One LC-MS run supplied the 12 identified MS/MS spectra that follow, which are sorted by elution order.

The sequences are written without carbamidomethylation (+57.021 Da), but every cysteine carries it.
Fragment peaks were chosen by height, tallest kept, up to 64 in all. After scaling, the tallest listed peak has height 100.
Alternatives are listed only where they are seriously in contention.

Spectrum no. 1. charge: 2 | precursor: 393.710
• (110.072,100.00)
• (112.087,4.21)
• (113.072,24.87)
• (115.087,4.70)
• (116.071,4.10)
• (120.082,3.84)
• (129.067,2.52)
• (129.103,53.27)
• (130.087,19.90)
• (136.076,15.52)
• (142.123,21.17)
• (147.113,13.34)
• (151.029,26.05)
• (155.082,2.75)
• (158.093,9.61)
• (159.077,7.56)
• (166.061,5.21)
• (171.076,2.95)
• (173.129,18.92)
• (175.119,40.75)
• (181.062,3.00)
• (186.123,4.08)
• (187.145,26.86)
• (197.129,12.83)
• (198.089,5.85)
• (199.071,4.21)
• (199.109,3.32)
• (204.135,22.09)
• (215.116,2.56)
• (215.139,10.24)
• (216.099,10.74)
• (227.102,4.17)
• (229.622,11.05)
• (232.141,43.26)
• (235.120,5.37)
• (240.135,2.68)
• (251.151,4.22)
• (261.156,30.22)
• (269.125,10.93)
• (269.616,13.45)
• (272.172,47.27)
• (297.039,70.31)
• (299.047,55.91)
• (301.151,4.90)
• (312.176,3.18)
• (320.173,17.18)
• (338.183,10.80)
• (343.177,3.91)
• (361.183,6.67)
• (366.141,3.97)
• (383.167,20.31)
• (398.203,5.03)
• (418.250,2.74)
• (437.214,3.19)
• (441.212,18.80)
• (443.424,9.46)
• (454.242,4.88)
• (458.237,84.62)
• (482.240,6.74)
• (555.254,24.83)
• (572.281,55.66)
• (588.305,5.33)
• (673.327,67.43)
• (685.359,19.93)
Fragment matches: 175.119 [y1] | 232.141 [y2] | 361.183 [y3] | 458.237 [y4] | 229.622 [y4^2+] | 572.281 [y5] | 673.327 [y6] | 215.139 [b2] | 158.093 [y1-NH3] | 215.116 [y2-NH3] | 441.212 [y4-NH3] | 555.254 [y5-NH3] | 197.129 [b2-H2O] | 187.145 [a2] | 112.087 [imm R-NH3]
Proposed peptide: ITNPEGR
How sure: almost certain
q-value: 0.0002

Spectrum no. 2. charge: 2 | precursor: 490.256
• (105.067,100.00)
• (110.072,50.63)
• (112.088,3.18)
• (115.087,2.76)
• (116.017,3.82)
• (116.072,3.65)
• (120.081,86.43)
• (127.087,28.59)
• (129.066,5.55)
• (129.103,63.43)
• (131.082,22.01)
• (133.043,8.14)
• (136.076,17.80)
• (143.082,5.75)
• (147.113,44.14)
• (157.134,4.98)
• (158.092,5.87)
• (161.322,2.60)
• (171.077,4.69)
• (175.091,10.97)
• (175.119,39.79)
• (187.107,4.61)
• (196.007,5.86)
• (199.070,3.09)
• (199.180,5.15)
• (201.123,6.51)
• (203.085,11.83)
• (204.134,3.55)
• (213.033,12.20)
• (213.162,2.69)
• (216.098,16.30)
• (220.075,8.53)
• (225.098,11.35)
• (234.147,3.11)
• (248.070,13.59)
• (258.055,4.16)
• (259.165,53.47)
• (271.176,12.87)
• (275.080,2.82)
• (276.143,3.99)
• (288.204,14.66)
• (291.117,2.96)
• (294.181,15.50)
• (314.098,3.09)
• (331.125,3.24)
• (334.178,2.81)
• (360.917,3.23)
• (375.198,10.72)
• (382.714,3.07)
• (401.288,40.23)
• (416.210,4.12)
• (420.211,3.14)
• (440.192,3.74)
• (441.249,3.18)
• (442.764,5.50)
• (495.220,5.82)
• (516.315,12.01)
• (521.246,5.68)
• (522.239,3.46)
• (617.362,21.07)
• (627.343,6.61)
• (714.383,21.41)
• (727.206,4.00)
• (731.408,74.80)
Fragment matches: 147.113 [y1] | 294.181 [y2] | 441.249 [y3] | 627.343 [y5] | 382.714 [y6^2+] | 216.098 [b2] | 440.192 [b4] | 129.103 [y1-H2O] | 199.070 [b2-NH3] | 521.246 [b5-H2O] | 522.239 [b5-NH3] | 334.178 [int SVF] | 110.072 [imm H] | 120.081 [imm F]
Proposed peptide: NTHSVFFK
How sure: almost certain
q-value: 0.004
Probable co-eluting peptide: SCNTDILR (2+, m/z 489.74): 175.119 [y1] | 248.070 [b2] | 288.204 [y2] | 401.288 [y3] | 516.315 [y4] | 617.362 [y5] | 731.408 [y6]

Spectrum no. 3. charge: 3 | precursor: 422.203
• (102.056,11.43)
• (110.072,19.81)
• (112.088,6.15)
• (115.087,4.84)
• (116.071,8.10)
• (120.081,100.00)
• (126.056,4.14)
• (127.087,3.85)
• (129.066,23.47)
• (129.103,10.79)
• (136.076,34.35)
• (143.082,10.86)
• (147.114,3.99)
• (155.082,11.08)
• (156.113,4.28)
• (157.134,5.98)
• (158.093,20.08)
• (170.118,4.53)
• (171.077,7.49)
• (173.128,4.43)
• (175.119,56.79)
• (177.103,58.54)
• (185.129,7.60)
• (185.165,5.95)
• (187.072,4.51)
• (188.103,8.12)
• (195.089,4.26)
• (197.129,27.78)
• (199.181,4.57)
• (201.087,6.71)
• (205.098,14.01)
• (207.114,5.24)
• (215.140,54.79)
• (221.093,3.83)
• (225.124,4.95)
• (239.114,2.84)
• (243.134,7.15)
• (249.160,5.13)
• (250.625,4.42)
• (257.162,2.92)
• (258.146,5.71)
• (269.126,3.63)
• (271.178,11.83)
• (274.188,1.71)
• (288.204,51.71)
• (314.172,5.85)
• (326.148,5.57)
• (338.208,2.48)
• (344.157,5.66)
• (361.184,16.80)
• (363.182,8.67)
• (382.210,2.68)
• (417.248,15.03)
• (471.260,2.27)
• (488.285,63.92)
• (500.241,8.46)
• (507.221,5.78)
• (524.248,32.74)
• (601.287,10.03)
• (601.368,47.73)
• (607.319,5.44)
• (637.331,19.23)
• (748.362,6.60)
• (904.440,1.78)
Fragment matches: 175.119 [y1] | 363.182 [y3] | 500.241 [y4] | 250.625 [y4^2+] | 601.287 [y5] | 748.362 [y6] | 158.093 [y1-NH3] | 188.103 [a2] | 110.072 [imm H] | 112.088 [imm R-NH3] | 120.081 [imm F]
Proposed peptide: NTPGFFTHGMR
How sure: almost certain
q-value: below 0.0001

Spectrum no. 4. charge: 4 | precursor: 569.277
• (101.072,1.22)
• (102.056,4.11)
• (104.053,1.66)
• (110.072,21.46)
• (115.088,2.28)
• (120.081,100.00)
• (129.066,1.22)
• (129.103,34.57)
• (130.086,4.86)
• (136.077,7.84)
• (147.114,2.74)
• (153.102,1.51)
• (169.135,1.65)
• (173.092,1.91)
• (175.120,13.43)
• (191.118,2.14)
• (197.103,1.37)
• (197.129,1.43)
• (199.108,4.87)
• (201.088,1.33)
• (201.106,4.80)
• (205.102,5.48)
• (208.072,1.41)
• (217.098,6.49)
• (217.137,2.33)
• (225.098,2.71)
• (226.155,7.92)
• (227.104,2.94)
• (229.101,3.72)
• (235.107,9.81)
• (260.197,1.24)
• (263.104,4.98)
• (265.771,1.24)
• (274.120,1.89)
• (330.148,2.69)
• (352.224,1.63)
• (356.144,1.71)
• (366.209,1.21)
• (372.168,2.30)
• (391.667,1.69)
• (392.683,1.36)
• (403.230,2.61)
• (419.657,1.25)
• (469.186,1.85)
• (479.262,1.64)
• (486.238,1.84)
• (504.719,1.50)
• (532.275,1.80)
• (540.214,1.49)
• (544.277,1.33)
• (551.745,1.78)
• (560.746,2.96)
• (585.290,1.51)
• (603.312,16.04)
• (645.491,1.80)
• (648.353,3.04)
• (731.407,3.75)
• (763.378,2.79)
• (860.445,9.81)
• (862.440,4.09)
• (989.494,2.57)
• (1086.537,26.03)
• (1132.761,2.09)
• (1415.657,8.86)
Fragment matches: 175.120 [y1] | 403.230 [y3] | 532.275 [y4] | 603.312 [y5] | 731.407 [y6] | 366.209 [y6^2+] | 860.445 [y7] | 989.494 [y8] | 1086.537 [y9] | 263.104 [b2] | 486.238 [y8-H2O^2+] | 235.107 [a2] | 173.092 [int AE-CO] | 197.103 [int SH-CO] | 199.108 [int TP] | 201.088 [int AE] | 201.106 [int PM-CO] | 225.098 [int SH] | 226.155 [int PK] | 227.104 [int PE] | 229.101 [int PM] | 330.148 [int PMT] | 356.144 [int PEE] | 372.168 [int FSH] | 102.056 [imm E] | 104.053 [imm M] | 110.072 [imm H] | 120.081 [imm F]
Proposed peptide: FDFSHPKPMTPEEKAEVER
How sure: almost certain
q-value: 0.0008

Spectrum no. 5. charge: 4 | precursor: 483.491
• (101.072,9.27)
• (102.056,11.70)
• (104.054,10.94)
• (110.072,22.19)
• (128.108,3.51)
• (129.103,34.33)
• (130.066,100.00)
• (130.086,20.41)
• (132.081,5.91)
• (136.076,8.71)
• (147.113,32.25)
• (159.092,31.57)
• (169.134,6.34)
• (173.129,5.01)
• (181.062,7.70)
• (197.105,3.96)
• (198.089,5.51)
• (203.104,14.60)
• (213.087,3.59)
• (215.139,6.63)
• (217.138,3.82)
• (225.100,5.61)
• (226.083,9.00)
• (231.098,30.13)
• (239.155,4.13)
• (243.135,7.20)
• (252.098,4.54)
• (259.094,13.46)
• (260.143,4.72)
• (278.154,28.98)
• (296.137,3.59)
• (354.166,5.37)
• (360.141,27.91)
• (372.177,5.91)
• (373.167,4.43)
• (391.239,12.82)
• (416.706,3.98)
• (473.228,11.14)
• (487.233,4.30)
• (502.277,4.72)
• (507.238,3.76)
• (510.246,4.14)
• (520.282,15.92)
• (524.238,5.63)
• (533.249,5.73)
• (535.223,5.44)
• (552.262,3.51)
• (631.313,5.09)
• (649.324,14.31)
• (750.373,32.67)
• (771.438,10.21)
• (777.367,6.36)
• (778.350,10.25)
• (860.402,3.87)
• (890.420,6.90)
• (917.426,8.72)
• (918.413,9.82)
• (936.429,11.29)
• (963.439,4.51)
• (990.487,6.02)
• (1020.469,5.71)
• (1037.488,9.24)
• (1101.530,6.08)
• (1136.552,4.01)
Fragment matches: 147.113 [y1] | 278.154 [y2] | 391.239 [y3] | 520.282 [y4] | 649.324 [y5] | 750.373 [y6] | 129.103 [y1-H2O] | 130.086 [y1-NH3] | 260.143 [y2-H2O] | 502.277 [y4-H2O] | 631.313 [y5-H2O] | 225.100 [b2-H2O] | 226.083 [b2-NH3] | 296.137 [b3-H2O] | 535.223 [b5-NH3] | 777.367 [b7-H2O] | 778.350 [b7-NH3] | 963.439 [b8-H2O] | 101.072 [a1] | 203.104 [int TE-CO] | 213.087 [int TE-H2O] | 215.139 [int EL-CO] | 231.098 [int TE] | 243.135 [int EL] | 259.094 [int EE] | 354.166 [int EEL-H2O] | 360.141 [int TEE] | 372.177 [int EEL] | 473.228 [int TEEL] | 102.056 [imm E] | 104.054 [imm M] | 110.072 [imm H] | 159.092 [imm W]
Proposed peptide: QNATHKDWTVTEELMK
How sure: almost certain
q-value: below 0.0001

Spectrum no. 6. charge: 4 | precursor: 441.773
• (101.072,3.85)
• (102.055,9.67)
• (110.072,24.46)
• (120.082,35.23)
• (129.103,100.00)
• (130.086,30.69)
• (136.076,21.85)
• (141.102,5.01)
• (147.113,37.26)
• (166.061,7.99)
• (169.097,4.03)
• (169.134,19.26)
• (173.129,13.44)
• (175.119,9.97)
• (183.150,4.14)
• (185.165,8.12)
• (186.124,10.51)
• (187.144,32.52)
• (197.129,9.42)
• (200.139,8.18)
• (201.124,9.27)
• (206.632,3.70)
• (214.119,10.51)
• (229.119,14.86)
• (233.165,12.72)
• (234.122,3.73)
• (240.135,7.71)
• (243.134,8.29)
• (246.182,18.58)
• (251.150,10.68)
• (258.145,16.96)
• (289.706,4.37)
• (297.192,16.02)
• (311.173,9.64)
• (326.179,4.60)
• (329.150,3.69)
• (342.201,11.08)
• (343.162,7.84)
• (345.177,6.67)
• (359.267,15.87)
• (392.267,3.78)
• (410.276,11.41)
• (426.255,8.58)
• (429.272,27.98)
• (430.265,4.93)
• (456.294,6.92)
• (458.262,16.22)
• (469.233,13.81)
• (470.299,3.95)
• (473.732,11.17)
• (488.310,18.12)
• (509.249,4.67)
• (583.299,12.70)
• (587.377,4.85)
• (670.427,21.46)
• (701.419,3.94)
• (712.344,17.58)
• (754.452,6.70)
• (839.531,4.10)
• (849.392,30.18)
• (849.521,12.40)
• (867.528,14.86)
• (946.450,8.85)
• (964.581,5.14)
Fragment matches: 147.113 [y1] | 246.182 [y2] | 359.267 [y3] | 488.310 [y4] | 587.377 [y5] | 701.419 [y6] | 258.145 [b2] | 345.177 [b3] | 458.262 [b4] | 754.452 [b7] | 867.528 [b8] | 964.581 [b9] | 426.255 [b12^3+] | 129.103 [y1-H2O] | 130.086 [y1-NH3] | 470.299 [y4-H2O] | 240.135 [b2-H2O] | 849.521 [b8-H2O] | 430.265 [a4] | 839.531 [a8] | 297.192 [int PAK] | 311.173 [int PVN] | 342.201 [int VEL] | 343.162 [int NVE] | 410.276 [int IPAK] | 102.055 [imm E]
Proposed peptide: KESIPAKIPVNVELVK
How sure: almost certain
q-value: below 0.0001

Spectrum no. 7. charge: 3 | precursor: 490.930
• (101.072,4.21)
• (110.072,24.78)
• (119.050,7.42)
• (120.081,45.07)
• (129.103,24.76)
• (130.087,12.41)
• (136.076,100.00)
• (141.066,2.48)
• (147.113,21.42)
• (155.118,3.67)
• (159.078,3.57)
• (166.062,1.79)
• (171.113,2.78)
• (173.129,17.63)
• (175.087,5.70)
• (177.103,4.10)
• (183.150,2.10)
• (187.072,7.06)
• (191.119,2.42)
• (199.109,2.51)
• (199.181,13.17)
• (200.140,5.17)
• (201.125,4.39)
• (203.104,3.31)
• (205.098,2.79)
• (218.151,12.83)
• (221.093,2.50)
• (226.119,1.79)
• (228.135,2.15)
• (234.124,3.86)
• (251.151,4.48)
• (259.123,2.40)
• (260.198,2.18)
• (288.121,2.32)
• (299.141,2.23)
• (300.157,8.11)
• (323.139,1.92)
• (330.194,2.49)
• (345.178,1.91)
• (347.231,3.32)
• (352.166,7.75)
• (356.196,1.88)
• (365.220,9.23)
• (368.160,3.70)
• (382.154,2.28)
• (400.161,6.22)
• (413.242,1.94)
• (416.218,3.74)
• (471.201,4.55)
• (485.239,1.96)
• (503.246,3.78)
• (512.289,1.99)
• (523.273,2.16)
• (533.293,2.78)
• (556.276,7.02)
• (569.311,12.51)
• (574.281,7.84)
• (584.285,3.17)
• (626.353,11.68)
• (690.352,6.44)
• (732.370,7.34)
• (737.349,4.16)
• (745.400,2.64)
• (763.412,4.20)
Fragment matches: 147.113 [y1] | 260.198 [y2] | 347.231 [y3] | 400.161 [b3] | 471.201 [b4] | 584.285 [b5] | 129.103 [y1-H2O] | 130.087 [y1-NH3] | 382.154 [b3-H2O] | 356.196 [int LQN] | 101.072 [imm Q] | 110.072 [imm H] | 120.081 [imm F]
Proposed peptide: DFHALQNANISIK
How sure: almost certain
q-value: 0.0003
Probable co-eluting peptide: KSASEAYYGFFAK (3+, m/z 490.24): 218.151 [y2] | 365.220 [y3] | 503.246 [b5] | 512.289 [y4] | 569.311 [y5] | 574.281 [b6] | 732.370 [y6] | 737.349 [b7]

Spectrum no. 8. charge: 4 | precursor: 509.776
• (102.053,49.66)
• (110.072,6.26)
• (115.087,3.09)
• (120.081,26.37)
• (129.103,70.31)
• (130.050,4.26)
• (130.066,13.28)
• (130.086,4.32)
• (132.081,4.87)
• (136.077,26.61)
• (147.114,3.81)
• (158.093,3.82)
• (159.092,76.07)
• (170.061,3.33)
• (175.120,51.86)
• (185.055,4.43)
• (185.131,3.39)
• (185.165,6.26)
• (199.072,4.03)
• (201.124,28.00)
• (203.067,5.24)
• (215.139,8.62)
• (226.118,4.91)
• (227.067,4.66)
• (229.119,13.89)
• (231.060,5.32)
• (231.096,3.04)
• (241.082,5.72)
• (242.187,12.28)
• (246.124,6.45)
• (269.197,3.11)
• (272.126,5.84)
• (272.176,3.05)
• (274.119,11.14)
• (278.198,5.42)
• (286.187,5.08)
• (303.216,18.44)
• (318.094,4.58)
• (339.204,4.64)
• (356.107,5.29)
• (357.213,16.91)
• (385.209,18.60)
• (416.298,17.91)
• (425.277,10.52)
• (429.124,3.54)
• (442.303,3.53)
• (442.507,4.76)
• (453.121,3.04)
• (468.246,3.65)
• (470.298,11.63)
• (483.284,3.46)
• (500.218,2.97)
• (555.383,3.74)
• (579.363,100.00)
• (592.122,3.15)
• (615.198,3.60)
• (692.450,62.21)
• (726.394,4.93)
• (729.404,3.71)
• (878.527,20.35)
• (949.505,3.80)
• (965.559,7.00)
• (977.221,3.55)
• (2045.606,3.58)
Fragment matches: 175.120 [y1] | 303.216 [y2] | 416.298 [y3] | 579.363 [y4] | 692.450 [y5] | 878.527 [y6] | 965.559 [y7] | 483.284 [y7^2+] | 242.187 [b2] | 357.213 [b3] | 470.298 [b4] | 158.093 [y1-NH3] | 286.187 [y2-NH3] | 339.204 [b3-H2O] | 442.303 [a4] | 185.055 [int DS-H2O] | 201.124 [int DL-CO] | 203.067 [int DS] | 229.119 [int DL] | 231.060 [int DD] | 246.124 [int SW-CO] | 274.119 [int SW] | 318.094 [int DDS] | 136.077 [imm Y] | 159.092 [imm W]
Proposed peptide: LKDLLEEDDSWIYLKR
How sure: almost certain
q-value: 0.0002

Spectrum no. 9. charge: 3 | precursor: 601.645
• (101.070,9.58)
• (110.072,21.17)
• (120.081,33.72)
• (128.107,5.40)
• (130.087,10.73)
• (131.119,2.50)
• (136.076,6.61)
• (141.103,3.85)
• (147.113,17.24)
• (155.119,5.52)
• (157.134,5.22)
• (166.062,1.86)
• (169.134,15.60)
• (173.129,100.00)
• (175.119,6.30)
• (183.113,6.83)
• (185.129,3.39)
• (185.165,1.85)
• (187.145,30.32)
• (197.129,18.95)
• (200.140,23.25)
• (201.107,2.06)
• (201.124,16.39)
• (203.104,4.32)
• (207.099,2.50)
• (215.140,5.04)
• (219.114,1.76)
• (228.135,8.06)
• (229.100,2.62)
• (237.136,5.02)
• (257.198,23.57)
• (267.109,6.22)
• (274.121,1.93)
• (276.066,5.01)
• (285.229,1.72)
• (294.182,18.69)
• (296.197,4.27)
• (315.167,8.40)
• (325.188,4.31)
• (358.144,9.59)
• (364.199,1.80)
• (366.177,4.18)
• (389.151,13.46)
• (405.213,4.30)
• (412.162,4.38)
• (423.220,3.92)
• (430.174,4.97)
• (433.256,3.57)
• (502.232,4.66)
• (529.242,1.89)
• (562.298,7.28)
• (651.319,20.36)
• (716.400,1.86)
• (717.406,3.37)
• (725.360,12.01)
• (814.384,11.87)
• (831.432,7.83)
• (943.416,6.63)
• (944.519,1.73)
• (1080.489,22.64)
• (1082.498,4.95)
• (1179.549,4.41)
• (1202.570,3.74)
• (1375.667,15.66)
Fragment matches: 147.113 [y1] | 294.182 [y2] | 651.319 [y5] | 814.384 [y6] | 1080.489 [y8] | 1179.549 [y9] | 1375.667 [y11] | 201.124 [b2] | 315.167 [b3] | 130.087 [y1-NH3] | 405.213 [y3-H2O] | 183.113 [b2-H2O] | 173.129 [a2] | 169.134 [int PV-CO] | 197.129 [int PV] | 200.140 [int LN-CO] | 201.107 [int PM-CO] | 228.135 [int LN] | 229.100 [int PM] | 237.136 [int VH] | 267.109 [int HE] | 296.197 [int PVV] | 325.188 [int NLP] | 358.144 [int PME] | 366.177 [int VHE] | 412.162 [int HEY-H2O] | 430.174 [int HEY] | 433.256 [int PVVH] | 529.242 [int VHEY] | 562.298 [int PVVHE] | 725.360 [int PVVHEY] | 110.072 [imm H] | 120.081 [imm F] | 136.076 [imm Y]
Proposed peptide: SLNLPVVHEYPMEFK
How sure: almost certain
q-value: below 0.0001

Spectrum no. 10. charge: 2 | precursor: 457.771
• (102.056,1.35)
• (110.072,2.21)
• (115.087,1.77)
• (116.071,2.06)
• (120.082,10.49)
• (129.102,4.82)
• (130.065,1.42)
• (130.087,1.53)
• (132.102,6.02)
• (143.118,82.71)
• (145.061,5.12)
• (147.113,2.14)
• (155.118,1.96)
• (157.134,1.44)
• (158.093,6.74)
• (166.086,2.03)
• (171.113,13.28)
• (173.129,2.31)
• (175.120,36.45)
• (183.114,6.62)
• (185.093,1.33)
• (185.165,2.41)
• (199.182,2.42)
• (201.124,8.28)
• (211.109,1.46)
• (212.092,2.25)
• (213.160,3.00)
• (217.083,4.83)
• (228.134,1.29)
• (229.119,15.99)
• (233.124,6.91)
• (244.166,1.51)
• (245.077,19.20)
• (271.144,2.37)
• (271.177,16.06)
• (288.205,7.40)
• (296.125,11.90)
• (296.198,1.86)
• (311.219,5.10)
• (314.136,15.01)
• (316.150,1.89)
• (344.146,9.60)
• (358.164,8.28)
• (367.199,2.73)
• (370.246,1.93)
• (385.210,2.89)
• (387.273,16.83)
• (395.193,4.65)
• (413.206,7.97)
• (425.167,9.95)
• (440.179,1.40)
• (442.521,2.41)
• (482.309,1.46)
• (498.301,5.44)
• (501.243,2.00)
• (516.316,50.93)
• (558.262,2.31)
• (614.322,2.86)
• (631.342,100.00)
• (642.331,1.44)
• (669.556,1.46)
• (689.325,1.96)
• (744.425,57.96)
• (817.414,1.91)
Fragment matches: 175.120 [y1] | 288.205 [y2] | 387.273 [y3] | 516.316 [y4] | 631.342 [y5] | 744.425 [y6] | 171.113 [b2] | 158.093 [y1-NH3] | 271.177 [y2-NH3] | 370.246 [y3-NH3] | 498.301 [y4-H2O] | 614.322 [y5-NH3] | 143.118 [a2] | 185.165 [int VL-CO] | 201.124 [int ID-CO] | 213.160 [int VL] | 217.083 [int DE-CO] | 229.119 [int ID] | 245.077 [int DE] | 344.146 [int DEV] | 358.164 [int IDE] | 102.056 [imm E]
Proposed peptide: GLIDEVLR
How sure: almost certain
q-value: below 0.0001

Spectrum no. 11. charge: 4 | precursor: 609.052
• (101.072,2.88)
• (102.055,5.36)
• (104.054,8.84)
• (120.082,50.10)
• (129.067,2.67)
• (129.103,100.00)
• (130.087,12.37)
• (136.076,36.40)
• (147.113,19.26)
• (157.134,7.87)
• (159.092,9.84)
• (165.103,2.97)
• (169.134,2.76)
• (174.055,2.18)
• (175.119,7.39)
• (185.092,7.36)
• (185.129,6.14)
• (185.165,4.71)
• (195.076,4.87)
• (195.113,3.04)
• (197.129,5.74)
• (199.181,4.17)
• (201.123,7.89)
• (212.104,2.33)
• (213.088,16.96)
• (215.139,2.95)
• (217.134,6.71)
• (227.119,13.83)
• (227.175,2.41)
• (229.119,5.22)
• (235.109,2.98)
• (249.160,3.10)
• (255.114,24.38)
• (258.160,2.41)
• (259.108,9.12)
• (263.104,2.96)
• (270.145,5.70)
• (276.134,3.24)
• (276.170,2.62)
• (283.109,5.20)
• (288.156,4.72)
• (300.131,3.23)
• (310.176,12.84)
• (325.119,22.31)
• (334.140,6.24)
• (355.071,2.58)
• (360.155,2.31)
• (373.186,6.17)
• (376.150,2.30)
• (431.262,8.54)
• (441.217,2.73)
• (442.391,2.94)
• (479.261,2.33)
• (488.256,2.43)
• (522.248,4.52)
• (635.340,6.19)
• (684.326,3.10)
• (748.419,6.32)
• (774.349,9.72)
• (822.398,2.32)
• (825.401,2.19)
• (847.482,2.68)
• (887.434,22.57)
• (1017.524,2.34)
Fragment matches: 147.113 [y1] | 310.176 [y2] | 441.217 [y3] | 774.349 [y6] | 887.434 [y7] | 212.104 [b2] | 129.103 [y1-H2O] | 130.087 [y1-NH3] | 195.076 [b2-NH3] | 334.140 [int ADF] | 360.155 [int PDF] | 373.186 [int PFQ] | 101.072 [imm Q] | 102.055 [imm E] | 104.054 [imm M] | 120.082 [imm F] | 136.076 [imm Y]
Proposed peptide: NPFQLDSKEPDFKLADFMYK
How sure: highly likely
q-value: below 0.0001

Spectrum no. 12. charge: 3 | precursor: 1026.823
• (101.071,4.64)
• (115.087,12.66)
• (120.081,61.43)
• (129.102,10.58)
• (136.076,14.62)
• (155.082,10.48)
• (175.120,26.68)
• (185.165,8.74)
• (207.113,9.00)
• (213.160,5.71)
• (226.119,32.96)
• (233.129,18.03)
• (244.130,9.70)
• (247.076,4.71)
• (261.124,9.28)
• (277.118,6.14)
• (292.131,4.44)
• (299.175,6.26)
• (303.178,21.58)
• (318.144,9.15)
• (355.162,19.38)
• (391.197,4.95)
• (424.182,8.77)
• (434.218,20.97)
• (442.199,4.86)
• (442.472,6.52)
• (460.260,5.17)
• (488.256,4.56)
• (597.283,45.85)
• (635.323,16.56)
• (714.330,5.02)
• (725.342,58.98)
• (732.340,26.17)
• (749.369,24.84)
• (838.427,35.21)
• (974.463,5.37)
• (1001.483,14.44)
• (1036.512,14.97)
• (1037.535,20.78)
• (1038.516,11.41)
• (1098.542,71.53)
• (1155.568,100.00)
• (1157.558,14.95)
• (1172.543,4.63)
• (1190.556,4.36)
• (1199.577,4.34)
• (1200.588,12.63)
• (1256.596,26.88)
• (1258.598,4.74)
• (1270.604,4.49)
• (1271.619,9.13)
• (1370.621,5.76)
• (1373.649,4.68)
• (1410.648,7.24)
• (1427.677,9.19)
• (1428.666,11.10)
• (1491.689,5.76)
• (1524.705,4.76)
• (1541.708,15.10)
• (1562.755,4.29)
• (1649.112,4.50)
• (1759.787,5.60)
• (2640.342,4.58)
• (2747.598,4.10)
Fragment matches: 175.120 [y1] | 303.178 [y3] | 434.218 [y4] | 597.283 [y5] | 725.342 [y6] | 838.427 [y7] | 1001.483 [y8] | 1098.542 [y9] | 1155.568 [y10] | 1427.677 [y13] | 1541.708 [y14] | 244.130 [b2] | 488.256 [b4] | 635.323 [b5] | 749.369 [b6] | 1190.556 [b10] | 1410.648 [y13-NH3] | 1524.705 [y14-NH3] | 226.119 [b2-H2O] | 732.340 [b6-NH3] | 1172.543 [b10-H2O] | 1373.649 [b12-NH3] | 460.260 [a4] | 155.082 [int GP] | 233.129 [int PY-CO] | 247.076 [int DM] | 261.124 [int PY] | 292.131 [int QY] | 318.144 [int GPY] | 355.162 [int PQE] | 101.071 [imm Q] | 120.081 [imm F] | 136.076 [imm Y]
Proposed peptide: KDMLFNPQESLSFNGNTGPYLQYMGAR
How sure: almost certain
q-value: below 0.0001

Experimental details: Conditions of this sample: material: cell pellet. Proteolytic enzyme: trypsin. For these measurements the instrument was Q Exactive.